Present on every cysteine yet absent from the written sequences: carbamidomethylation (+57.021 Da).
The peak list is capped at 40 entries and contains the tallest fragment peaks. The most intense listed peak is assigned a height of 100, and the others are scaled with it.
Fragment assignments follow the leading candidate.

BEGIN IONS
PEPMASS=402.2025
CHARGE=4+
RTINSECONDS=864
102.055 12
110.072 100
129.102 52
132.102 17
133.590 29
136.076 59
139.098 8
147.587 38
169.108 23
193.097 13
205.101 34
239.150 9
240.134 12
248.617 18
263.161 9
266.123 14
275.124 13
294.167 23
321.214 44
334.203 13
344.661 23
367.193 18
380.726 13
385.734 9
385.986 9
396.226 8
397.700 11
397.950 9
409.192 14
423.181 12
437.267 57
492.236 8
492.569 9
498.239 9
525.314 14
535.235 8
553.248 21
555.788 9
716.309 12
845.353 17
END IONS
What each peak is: 132.102: y1 +L, 525.314: y4 +HQK, 263.161: y4++, 555.788: y9++, 294.167: b2 +RH, 147.587: b2++, 409.192: b3 +D, 205.101: b3++, 248.617: b4++ +S, 553.248: b5 +G, 716.309: b6 +Y, 845.353: b7 +E, 423.181: b7++, 492.236: b12+++, 535.235: b5-H2O, 397.700: precursor-H2O++++, 397.950: precursor-NH3++++, 266.123: internal HQ, 275.124: internal HH, 102.055: Imm-E, 110.072: Imm-H, 136.076: Imm-Y, 492.569: b12+++ 13C
Rank 1: RHDSGYEVHHQKL, probability 99%
Elemental formula: C69H104N24O21
Calculated mass: 1604.7808 Da
Precursor mass error: +0.1 ppm
Explained intensity: 58%
Cleavages seen: 8 of 12
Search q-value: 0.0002
Species: Homo sapiens
Order not fixed by the main ion series: R1-H2, V8-H9, H10-K12

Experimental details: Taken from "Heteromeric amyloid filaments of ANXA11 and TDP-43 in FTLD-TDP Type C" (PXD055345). The biological source of the sample is Homo sapiens. Conditions of this sample: material: prefrontal cortex, sarkosyl-insoluble filament extract; clinical group: FTLD-TDP type C; extract: sarkosyl-insoluble, chymotrypsin digest; fraction: 4. Digestion of the proteins employed chymotrypsin. The mass spectrometer used was Q Exactive Plus, with HCD as the fragmentation method.